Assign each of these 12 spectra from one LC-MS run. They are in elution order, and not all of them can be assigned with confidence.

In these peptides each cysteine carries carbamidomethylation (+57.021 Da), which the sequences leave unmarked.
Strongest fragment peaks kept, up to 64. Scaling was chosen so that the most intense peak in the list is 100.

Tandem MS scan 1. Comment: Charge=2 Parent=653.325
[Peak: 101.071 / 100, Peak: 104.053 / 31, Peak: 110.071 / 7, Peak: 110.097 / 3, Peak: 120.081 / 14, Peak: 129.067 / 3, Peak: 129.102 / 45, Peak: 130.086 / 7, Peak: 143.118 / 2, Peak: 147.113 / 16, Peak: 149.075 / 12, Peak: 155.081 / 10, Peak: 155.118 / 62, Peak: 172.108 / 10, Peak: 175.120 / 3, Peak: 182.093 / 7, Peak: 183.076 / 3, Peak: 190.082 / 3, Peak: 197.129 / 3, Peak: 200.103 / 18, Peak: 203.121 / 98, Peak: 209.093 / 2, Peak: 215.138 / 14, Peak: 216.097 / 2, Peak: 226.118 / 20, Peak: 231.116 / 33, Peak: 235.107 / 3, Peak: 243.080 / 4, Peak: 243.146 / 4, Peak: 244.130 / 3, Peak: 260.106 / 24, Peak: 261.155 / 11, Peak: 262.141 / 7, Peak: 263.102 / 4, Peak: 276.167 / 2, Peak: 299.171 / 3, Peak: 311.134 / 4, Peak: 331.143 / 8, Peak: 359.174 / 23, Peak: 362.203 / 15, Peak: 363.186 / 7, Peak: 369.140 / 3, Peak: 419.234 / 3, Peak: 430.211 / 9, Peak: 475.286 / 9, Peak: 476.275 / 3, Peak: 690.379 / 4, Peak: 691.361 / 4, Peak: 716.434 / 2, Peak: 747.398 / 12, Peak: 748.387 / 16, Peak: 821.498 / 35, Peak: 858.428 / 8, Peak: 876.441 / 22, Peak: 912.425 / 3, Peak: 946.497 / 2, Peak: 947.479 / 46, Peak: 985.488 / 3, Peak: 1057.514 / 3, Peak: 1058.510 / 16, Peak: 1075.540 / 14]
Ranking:
* VMQAQ[Deamidated]GSQLTNK: 0.70
* VMQAQGSQ[Deamidated]LTNK: 0.20
* VMQAQGSQLTN[Deamidated]K: 0.05
The fragments leave the site open.
Peak identities for the first candidate:
imm Q: 101.071
imm M: 104.053
y1-H2O+: 129.102
y1-NH3+: 130.086
y1+: 147.113
internal QA-CO: 172.108
internal LT-H2O: 197.129
internal QA: 200.103
a2+: 203.121
internal LT: 215.138
internal SQ: 216.097
b2+: 231.116
y2-H2O+: 243.146
y2-NH3+: 244.130
internal MQ: 260.106
y2+: 261.155
internal MQA: 331.143
b3+: 359.174
y3+: 362.203
b4+: 430.211
y4+: 475.286
y6+: 690.379
y7+: 747.398
y8-H2O+: 858.428
y8+: 876.441
y9+: 947.479
y10-NH3+: 1058.510
y10+: 1075.540

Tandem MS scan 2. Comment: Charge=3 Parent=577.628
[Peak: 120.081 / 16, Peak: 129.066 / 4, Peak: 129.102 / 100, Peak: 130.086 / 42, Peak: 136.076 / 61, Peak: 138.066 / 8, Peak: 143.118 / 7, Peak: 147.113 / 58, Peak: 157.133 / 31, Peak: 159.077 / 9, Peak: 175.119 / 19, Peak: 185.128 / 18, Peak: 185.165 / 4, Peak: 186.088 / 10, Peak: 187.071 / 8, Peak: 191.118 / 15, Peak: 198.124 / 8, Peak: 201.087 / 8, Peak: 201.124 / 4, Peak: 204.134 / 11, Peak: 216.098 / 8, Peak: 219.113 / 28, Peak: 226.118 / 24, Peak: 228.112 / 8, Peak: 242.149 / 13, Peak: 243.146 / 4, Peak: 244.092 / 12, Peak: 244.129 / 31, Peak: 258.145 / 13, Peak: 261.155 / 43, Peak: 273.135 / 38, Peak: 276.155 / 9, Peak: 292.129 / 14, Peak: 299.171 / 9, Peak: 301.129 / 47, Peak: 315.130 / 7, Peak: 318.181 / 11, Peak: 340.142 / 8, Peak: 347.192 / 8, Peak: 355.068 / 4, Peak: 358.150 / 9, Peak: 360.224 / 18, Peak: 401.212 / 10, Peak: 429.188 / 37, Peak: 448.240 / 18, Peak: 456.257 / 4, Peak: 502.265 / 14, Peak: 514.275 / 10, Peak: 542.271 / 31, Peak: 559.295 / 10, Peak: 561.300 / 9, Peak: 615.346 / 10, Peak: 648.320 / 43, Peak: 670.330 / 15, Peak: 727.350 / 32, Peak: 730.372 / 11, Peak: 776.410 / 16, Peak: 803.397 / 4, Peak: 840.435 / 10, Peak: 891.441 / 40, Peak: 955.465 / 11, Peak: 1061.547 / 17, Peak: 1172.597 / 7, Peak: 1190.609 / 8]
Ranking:
* HYGALQGLN[Deamidated]KAETAEK: 0.99
Peak identities:
internal GA: 129.066
y1-H2O+: 129.102
y1-NH3+: 130.086
imm Y: 136.076
y1+: 147.113
internal AL-CO: 157.133
internal AL: 185.128
internal QG: 186.088
internal AE: 201.087
internal LQ: 242.149
internal N[Deamidated]K: 244.129
y2-H2O+: 258.145
a2+: 273.135
y2+: 276.155
internal YGA: 292.129
internal LQG: 299.171
b2+: 301.129
b3-H2O+: 340.142
y3+: 347.192
b3+: 358.150
b4+: 429.188
y4+: 448.240
a5+: 514.275
b5+: 542.271
y6+: 648.320
b6+: 670.330
b7+: 727.350
y7+: 776.410
b8+: 840.435
y8+: 891.441
b9+: 955.465
y10+: 1061.547

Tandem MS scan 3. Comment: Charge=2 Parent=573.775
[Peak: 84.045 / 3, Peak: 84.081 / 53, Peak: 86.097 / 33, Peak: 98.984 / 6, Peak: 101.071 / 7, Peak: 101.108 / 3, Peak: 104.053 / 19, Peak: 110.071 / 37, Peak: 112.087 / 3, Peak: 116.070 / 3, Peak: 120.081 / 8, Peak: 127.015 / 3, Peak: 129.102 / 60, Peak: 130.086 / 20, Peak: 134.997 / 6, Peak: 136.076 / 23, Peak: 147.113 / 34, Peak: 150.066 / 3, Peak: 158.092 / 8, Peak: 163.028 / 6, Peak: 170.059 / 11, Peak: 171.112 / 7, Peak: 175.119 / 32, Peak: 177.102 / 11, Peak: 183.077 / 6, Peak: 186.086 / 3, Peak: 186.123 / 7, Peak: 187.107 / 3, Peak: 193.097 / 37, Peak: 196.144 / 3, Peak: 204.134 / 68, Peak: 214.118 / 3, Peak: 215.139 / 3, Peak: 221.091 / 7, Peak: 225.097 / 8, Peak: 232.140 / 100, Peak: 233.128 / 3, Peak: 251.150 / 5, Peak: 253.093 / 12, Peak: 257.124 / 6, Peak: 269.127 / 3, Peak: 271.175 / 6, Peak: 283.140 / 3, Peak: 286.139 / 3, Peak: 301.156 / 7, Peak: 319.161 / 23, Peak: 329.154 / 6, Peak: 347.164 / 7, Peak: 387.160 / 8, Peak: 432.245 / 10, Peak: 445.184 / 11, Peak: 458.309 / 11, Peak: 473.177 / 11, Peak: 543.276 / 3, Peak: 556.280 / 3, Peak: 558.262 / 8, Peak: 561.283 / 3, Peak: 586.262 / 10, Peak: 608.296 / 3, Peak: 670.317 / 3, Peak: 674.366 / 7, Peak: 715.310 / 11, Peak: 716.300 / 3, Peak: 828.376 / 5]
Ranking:
* GYDHLELN[Deamidated]GK: 0.99
Peak identities:
imm E-H2O: 84.045
imm K-NH3: 84.081
imm L/I: 86.097
imm K: 101.108
imm H: 110.071
y1-H2O+: 129.102
y1-NH3+: 130.086
imm Y: 136.076
y1+: 147.113
y2-H2O+: 186.123
y2-NH3+: 187.107
a2+: 193.097
y2+: 204.134
b2+: 221.091
internal DH-CO: 225.097
internal HL: 251.150
internal DH: 253.093
internal LN[Deamidated]G: 286.139
y3+: 319.161
y4+: 432.245
a4+: 445.184
b4+: 473.177
y5-H2O+: 543.276
a5+: 558.262
y5+: 561.283
b5+: 586.262
y6+: 674.366
b6+: 715.310

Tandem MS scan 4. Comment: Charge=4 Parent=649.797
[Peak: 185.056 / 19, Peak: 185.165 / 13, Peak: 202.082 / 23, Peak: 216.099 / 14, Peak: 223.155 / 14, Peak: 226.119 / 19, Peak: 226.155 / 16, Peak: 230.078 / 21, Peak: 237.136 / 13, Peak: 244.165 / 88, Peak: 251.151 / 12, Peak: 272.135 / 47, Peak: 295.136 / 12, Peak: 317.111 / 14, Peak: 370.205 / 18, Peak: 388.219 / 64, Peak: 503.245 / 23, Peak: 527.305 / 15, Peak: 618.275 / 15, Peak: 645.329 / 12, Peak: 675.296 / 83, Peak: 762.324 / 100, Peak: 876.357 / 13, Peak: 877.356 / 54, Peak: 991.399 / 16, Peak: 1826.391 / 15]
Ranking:
* RDVRPPAGWEEPGASNN[Deamidated]SGDN[Deamidated]GSPK: 0.75
* RDVRPPAGWEEPGASN[Deamidated]NSGDN[Deamidated]GSPK: 0.15
The fragments leave the site open.
Peak identities for the first candidate:
internal SN: 202.082
internal GAS: 216.099
internal PAG: 226.119
y2-H2O+: 226.155
internal NN[Deamidated]: 230.078
y2+: 244.165
b2+: 272.135
internal SNN[Deamidated]: 317.111
y4-H2O+: 370.205
y4+: 388.219
y5+: 503.245
b4+: 527.305
y6+: 618.275
y7+: 675.296
y8+: 762.324
y9+: 877.356
y10+: 991.399

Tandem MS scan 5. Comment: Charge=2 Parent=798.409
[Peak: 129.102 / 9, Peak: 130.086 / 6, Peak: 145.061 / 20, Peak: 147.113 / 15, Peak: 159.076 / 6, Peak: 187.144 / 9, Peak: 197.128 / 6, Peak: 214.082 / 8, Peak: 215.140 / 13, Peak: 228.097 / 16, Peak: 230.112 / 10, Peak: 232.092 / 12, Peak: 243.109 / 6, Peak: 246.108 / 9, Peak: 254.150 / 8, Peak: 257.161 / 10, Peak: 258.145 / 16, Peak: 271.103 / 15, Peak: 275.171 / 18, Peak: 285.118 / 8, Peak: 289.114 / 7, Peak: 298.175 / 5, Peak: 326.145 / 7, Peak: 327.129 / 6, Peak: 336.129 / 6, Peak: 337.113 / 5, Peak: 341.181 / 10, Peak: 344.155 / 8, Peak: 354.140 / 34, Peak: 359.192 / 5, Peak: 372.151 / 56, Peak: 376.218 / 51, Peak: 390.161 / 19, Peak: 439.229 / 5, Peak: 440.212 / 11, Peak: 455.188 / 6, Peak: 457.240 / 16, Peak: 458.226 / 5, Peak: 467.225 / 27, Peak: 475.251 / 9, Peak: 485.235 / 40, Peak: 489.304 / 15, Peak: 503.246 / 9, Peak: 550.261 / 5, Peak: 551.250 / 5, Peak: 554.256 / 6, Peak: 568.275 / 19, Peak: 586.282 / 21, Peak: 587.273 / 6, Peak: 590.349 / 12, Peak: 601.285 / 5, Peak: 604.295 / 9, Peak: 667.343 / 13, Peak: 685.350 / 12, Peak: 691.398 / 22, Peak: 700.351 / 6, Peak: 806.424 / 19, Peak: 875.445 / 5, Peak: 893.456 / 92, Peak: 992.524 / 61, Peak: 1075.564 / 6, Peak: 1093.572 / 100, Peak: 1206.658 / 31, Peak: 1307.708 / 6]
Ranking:
* SGSGTLTVSN[Deamidated]TTLTQK: 0.99
Peak identities:
y1-H2O+: 129.102
y1-NH3+: 130.086
b2+: 145.061
y1+: 147.113
internal GT: 159.076
internal TL-CO: 187.144
internal TL-H2O: 197.128
b3-H2O+: 214.082
internal TL: 215.140
internal SGT-H2O: 228.097
internal TQ: 230.112
b3+: 232.092
internal SGT: 246.108
y2-H2O+: 257.161
y2-NH3+: 258.145
b4-H2O+: 271.103
y2+: 275.171
b4+: 289.114
y3-NH3+: 359.192
b5-H2O+: 372.151
y3+: 376.218
b5+: 390.161
a6+: 475.251
b6-H2O+: 485.235
y4+: 489.304
b6+: 503.246
b7-H2O+: 586.282
y5+: 590.349
b7+: 604.295
b8-H2O+: 685.350
y6+: 691.398
y7+: 806.424
y8-H2O+: 875.445
y8+: 893.456
y9+: 992.524
y10-H2O+: 1075.564
y10+: 1093.572
y11+: 1206.658
y12+: 1307.708

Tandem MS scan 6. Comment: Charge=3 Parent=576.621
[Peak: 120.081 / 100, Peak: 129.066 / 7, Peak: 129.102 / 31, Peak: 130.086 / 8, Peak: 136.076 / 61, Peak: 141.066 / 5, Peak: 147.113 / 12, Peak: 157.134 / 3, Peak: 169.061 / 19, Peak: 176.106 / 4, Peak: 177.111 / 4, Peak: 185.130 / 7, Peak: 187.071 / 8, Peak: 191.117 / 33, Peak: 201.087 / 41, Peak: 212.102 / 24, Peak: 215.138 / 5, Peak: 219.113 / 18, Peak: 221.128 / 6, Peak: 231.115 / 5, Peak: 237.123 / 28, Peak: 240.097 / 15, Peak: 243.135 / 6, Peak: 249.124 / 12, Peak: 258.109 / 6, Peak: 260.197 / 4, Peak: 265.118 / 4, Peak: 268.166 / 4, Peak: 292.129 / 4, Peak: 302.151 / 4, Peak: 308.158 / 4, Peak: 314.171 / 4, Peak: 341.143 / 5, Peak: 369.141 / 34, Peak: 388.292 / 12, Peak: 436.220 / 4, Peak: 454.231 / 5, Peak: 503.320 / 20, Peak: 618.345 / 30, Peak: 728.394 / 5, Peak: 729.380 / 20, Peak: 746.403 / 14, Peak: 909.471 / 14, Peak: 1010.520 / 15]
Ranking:
* EGAELAFTYQN[Deamidated]DKLK: 0.99
Peak identities:
imm F: 120.081
internal GA: 129.066
y1-H2O+: 129.102
y1-NH3+: 130.086
imm Y: 136.076
y1+: 147.113
internal LA-CO: 157.134
b2-H2O+: 169.061
internal LA: 185.130
b2+: 187.071
internal AF-CO: 191.117
internal AE: 201.087
internal EL-CO: 215.138
internal AF: 219.113
internal FT-CO: 221.128
internal TY-CO: 237.123
b3-H2O+: 240.097
internal EL: 243.135
internal FT: 249.124
b3+: 258.109
y2+: 260.197
internal TY: 265.118
internal YQ: 292.129
internal AEL: 314.171
b4-H2O+: 369.141
y3+: 388.292
y4+: 503.320
y5+: 618.345
y6-H2O+: 728.394
y6-NH3+: 729.380
y6+: 746.403
y7+: 909.471
y8+: 1010.520

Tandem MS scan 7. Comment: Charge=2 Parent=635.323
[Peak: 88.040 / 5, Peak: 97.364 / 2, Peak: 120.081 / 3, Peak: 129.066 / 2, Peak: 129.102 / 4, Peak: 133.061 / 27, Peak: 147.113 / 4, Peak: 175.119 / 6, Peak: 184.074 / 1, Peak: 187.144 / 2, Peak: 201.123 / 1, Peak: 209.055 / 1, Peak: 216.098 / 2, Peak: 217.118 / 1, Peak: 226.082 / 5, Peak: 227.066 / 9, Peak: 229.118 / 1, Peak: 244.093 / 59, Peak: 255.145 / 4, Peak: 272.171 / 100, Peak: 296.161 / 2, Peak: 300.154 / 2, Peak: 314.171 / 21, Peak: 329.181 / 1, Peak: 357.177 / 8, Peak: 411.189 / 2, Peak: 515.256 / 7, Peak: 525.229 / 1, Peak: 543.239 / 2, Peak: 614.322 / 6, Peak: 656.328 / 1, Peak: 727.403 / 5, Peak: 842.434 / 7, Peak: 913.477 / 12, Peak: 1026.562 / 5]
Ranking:
* N[Deamidated]QIADLVGADPR: 0.85
* NQ[Deamidated]IADLVGADPR: 0.15
The fragments leave the site open.
Peak identities for the first candidate:
a1+: 88.040
internal GA: 129.066
y1+: 175.119
internal DL-CO: 201.123
a2+: 216.098
b2-H2O+: 226.082
b2-NH3+: 227.066
internal DL: 229.118
b2+: 244.093
y2-NH3+: 255.145
y2+: 272.171
internal IAD: 300.154
a3+: 329.181
b3+: 357.177
b4-NH3+: 411.189
y5+: 515.256
b5-H2O+: 525.229
b5+: 543.239
y6+: 614.322
b6+: 656.328
y7+: 727.403
y8+: 842.434
y9+: 913.477
y10+: 1026.562

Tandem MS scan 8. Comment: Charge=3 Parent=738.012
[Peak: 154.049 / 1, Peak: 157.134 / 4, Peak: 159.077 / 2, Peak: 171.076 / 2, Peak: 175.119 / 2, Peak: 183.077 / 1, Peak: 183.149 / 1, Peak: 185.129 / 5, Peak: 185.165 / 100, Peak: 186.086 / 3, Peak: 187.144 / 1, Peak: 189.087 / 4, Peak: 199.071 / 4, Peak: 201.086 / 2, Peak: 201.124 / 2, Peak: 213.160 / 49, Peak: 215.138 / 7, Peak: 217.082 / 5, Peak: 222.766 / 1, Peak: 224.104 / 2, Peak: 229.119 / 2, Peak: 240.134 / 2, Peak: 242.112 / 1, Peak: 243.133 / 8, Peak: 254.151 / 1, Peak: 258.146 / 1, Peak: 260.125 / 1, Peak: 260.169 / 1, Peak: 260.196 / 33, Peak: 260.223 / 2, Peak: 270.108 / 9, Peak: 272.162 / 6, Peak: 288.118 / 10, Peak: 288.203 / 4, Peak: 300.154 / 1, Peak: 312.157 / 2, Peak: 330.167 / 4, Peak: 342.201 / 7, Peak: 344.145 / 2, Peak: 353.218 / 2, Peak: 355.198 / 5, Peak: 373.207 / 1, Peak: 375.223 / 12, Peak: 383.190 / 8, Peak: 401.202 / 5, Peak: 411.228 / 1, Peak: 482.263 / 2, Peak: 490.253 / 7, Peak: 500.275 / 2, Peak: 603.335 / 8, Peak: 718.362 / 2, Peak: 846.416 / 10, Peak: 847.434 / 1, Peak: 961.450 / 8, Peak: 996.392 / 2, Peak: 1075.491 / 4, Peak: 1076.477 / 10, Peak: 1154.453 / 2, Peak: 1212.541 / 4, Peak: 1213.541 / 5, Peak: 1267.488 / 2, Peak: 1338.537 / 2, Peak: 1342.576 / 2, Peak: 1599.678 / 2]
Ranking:
* VLESAIAN[Deamidated]AEHN[Deamidated]DGADIDDLK: 0.95
Peak identities:
internal AI-CO: 157.134
internal SA: 159.077
internal AE-H2O: 183.077
internal AI: 185.129
a2+: 185.165
internal ES-CO: 189.087
internal ES-H2O: 199.071
internal AE: 201.086
internal DI-CO: 201.124
b2+: 213.160
internal LE-CO: 215.138
internal ES: 217.082
internal DI: 229.119
internal LE: 243.133
internal SAI-H2O: 254.151
y2+: 260.196
internal ESA-H2O: 270.108
internal SAI: 272.162
internal ESA: 288.118
internal IAN[Deamidated]: 300.154
internal LES-H2O: 312.157
internal LES: 330.167
b3+: 342.201
internal DID: 344.145
y3+: 375.223
internal LESA: 401.202
b4-H2O+: 411.228
b5-H2O+: 482.263
y4+: 490.253
b5+: 500.275
y5+: 603.335
y6+: 718.362
y8+: 846.416
y9+: 961.450
y10+: 1076.477
y11+: 1213.541
y12+: 1342.576
y15+: 1599.678

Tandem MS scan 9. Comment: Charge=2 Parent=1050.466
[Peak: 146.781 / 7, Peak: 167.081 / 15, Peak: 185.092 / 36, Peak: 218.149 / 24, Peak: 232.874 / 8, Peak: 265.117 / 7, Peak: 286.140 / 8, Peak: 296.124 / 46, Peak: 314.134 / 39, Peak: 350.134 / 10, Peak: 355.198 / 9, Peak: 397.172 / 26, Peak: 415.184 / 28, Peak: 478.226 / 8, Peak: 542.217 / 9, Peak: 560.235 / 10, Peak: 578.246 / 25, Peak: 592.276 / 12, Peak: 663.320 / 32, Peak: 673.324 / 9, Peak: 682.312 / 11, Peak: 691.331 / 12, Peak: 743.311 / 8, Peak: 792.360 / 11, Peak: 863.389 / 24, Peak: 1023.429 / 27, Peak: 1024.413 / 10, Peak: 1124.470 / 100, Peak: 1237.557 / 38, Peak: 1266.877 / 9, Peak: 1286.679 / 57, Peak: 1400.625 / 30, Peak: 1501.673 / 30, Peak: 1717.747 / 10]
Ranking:
* N[Deamidated]GLPSETYITCAEANEMAK: 0.95
Peak identities:
internal PS-H2O: 167.081
internal PS: 185.092
y2+: 218.149
b3+: 286.140
internal PSE-H2O: 296.124
internal PSE: 314.134
internal GLPS: 355.198
internal PSET: 415.184
y4+: 478.226
internal PSETY: 578.246
y5+: 592.276
y6+: 663.320
b7-H2O+: 682.312
internal PSETYI: 691.331
y7+: 792.360
b8+: 863.389
y9+: 1023.429
y10+: 1124.470
b11+: 1237.557
y12+: 1400.625
y13+: 1501.673
y15+: 1717.747

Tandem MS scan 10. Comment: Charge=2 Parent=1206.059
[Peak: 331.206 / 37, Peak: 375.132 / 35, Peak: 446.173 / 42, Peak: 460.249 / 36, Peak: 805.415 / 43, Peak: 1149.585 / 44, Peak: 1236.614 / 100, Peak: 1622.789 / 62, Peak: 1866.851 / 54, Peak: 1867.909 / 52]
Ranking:
* N[Deamidated]GLCVDEN[Deamidated]GTLSGSSLTMIEGVR: 0.85
Peak identities:
y3+: 331.206
internal CVD: 375.132
y4+: 460.249
y7+: 805.415
y11+: 1149.585
y12+: 1236.614
y16+: 1622.789
y18+: 1866.851

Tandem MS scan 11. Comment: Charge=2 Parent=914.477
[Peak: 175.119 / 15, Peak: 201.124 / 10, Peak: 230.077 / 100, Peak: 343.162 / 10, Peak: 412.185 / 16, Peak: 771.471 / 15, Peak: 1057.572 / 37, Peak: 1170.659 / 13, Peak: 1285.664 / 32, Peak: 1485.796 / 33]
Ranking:
* DNISLDLGNN[Deamidated]AEAVILR: 0.70
* DNISLDLGN[Deamidated]NAEAVILR: 0.20
The fragments leave the site open.
Peak identities for the first candidate:
y1+: 175.119
internal IS: 201.124
b2+: 230.077
b3+: 343.162
b4-H2O+: 412.185
y7+: 771.471
y10+: 1057.572
y11+: 1170.659
y12+: 1285.664
y14+: 1485.796

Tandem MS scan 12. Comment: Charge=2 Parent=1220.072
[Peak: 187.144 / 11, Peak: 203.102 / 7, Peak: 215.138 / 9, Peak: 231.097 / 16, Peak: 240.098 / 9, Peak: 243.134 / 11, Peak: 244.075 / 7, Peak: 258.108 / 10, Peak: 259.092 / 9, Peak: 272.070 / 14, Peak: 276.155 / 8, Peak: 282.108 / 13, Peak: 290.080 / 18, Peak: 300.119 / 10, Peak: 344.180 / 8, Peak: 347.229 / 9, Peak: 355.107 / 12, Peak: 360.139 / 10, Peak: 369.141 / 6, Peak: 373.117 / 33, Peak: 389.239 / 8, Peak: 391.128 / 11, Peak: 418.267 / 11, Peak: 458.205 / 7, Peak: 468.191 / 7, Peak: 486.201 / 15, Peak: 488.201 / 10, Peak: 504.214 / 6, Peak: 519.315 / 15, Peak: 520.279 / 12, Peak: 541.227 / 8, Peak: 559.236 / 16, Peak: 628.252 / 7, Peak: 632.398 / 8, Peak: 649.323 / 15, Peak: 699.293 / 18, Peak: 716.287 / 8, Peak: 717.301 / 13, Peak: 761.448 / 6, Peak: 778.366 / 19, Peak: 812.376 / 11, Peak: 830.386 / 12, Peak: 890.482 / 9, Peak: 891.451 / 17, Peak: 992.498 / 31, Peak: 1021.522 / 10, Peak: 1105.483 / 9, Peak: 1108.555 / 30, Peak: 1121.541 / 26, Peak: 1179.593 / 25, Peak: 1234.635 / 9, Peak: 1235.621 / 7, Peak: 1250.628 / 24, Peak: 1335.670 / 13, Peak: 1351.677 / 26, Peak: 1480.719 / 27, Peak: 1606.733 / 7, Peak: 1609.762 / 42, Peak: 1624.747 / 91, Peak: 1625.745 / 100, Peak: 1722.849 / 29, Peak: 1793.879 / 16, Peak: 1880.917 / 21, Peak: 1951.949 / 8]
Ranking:
* TEQ[Deamidated]QASALEETAASMEQ[Deamidated]LTATVK: 0.98
Peak identities:
internal LT-CO: 187.144
a2+: 203.102
internal LT: 215.138
b2+: 231.097
internal LE: 243.134
internal Q[Deamidated]Q: 258.108
internal EQ[Deamidated]: 259.092
internal Q[Deamidated]LT: 344.180
y3+: 347.229
b3+: 360.139
y4+: 418.267
b4+: 488.201
y5+: 519.315
b5-H2O+: 541.227
b5+: 559.236
b6-H2O+: 628.252
y6+: 632.398
b7-H2O+: 699.293
b7+: 717.301
b8-H2O+: 812.376
b8+: 830.386
y8+: 890.482
y9+: 1021.522
y10+: 1108.555
y11+: 1179.593
y12+: 1250.628
y13+: 1351.677
y14+: 1480.719
y15+: 1609.762
y16+: 1722.849
y17+: 1793.879
y18+: 1880.917
y19+: 1951.949

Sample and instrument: Material from Escherichia coli was analysed. Recorded for this sample: run type: fraction series; material: cells; pool: peptides of all growth temperatures (37°C and 42°C); extract: high pH reversed-phase peptide fraction. The proteins had been digested by trypsin. Instrument for these spectra: Q Exactive.